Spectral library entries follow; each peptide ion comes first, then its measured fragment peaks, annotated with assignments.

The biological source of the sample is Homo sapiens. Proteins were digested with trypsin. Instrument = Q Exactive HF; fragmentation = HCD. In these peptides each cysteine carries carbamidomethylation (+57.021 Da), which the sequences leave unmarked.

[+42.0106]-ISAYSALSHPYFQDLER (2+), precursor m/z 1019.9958
-----
1877.991/107
1725.811/57 "y14"
1562.761/216 "y13"
1475.724/104 "y12"
1404.687/173 "y11"
1328.229/50
1291.608/389 "y10"
1222.654/135
1204.574/291 "y9"
1143.548/48
1094.596/66
1067.515/999 "y8"
1030.465/57
1023.548/52
1011.504/71
970.458/60 "y7"
954.470/74 "b9-H2O"
942.444/73 "y16++"
940.488/57
939.498/87
910.475/87
835.411/57 "b8"
807.396/59 "y6"
781.876/55 "y13++"
776.465/244
677.400/75
635.300/56 "b6"
617.294/294 "b6-H2O"
599.350/168
564.263/91 "b5"
556.257/56
546.254/142 "b5-H2O"
539.256/57
534.259/55 "y8++"
526.250/95
477.234/282 "b4"
450.269/61
439.221/91
417.246/125 "y3"
409.208/54
359.170/69
352.186/406
351.201/68
327.203/68
314.171/387 "b3"
304.128/48
296.160/330 "b3-H2O"
258.109/90
243.134/166 "b2"
228.134/49
225.123/149 "b2-H2O"
215.139/70 "a2"
214.118/49
212.102/55
189.123/517
183.076/52
175.119/185 "y1"
155.081/63
147.112/61
136.076/294 "Imm-Y"
129.102/71
128.107/60 "a1"
126.091/237
120.081/278 "Imm-F"
-----
Probability: 90%

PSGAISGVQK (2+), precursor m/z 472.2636
-----
846.467/956 "y9"
829.452/64
828.456/57 "y9-H2O"
759.435/450 "y8"
742.409/103 "y8-NH3"
702.417/81 "y7"
631.378/201 "y6"
629.323/76
572.303/68
570.287/74 "b7"
544.308/54
534.268/59
518.293/394 "y5"
485.272/61
478.241/99
455.225/55
431.261/152 "y4"
426.234/69 "b5"
374.240/89 "y3"
372.187/89 "int(SGVQ)"
324.132/76
313.151/282 "b4"
303.202/147
301.130/60
285.156/160 "a4"
275.171/277 "y2"
258.145/350 "y2-NH3"
257.161/184 "y2-H2O"
253.130/307
244.166/121
244.130/61 "int(SGV)"
242.114/137 "b3"
240.134/99
235.144/177
235.120/94
234.145/55
229.130/65
228.134/75 "int(VQ)"
227.175/62
226.118/63 "int(SGV-H2O)"
224.103/89 "b3-H2O"
216.133/70
216.098/71 "int(SGA)"
213.123/54
204.134/154
200.103/145
199.107/60
197.129/58
187.108/59
185.092/355 "b2"
183.076/92
175.119/258
171.113/83
167.082/58 "b2-H2O"
157.133/56
157.097/608 "a2"
156.077/86
152.057/158
147.113/472 "y1"
143.118/55
136.076/593
136.062/88
130.086/256 "y1-NH3"
129.102/999 "y1-H2O"
-----
Probability: 99%

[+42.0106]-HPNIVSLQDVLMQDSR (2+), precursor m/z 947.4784
-----
1714.881/615 "y15"
1697.864/48 "y15-NH3"
1617.828/89 "y14"
1504.788/150 "y13 13C"
1503.781/138 "y13"
1390.701/505 "y12"
1371.660/42
1291.632/778 "y11"
1204.601/203 "y10"
1123.543/72
1091.513/279 "y9"
1016.591/120
963.453/160 "y8"
857.940/94 "y15++"
848.429/198 "y7"
749.360/147 "y6"
636.277/123 "y5"
603.325/127 "b5"
572.222/56
511.288/51 "int(PNIVS)"
505.239/62 "y4"
504.256/164 "b4"
501.182/50
476.260/78 "a4"
429.213/123
424.255/171 "int(PNIV)"
396.259/92
391.173/165 "b3"
389.150/47
388.165/50
388.100/64
379.234/47
377.178/59 "y3"
325.187/538 "int(PNI)"
316.129/155
297.192/104
278.117/52
262.151/383 "y2"
244.166/40
242.150/58 "int(LQ)"
240.098/50
228.208/69
228.134/63 "int(NI)"
227.176/49
225.087/72
213.088/54
212.103/617 "int(PN)"
200.139/100 "int(NI-CO)"
199.181/49
197.092/79
185.165/44
185.092/51
184.108/55 "int(PN-CO)"
180.077/999 "b1"
175.119/121 "y1"
169.097/39
167.082/50
163.112/50
152.082/689 "a1"
147.113/74
136.076/132
129.102/101
128.107/42
120.081/176
-----
Probability: 90%

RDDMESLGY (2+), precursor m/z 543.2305
-----
904.383/233 "b8"
876.380/98
873.479/60
847.359/168 "b7"
828.424/186
819.367/418 "a7"
734.278/460 "b6"
716.268/268 "b6-H2O"
715.341/297
706.283/115 "a6"
700.386/67
699.385/65
680.361/237
647.246/178 "b5"
616.333/55
609.325/350
552.279/158
522.294/51
518.203/76 "b4"
463.219/54
456.534/55
437.250/112
419.227/77
387.163/123 "b3"
375.223/66
338.183/55
301.103/106
299.081/102
288.204/67
283.101/139
265.093/80
262.139/72
259.093/106
258.109/91
240.097/157
239.103/459 "y2"
235.144/81
235.108/60
219.113/124
211.144/86
207.113/67
201.124/111
199.181/134
197.129/59
193.098/338
191.118/260
187.108/72
185.165/73
182.081/674 "y1"
175.119/268
173.129/98
172.061/125
171.113/61
165.055/307
158.092/66
147.113/187
147.076/88
143.118/53
136.076/783 "Imm-Y"
130.087/100
130.050/63
129.102/250
129.066/182
120.081/999
-----
Probability: 99%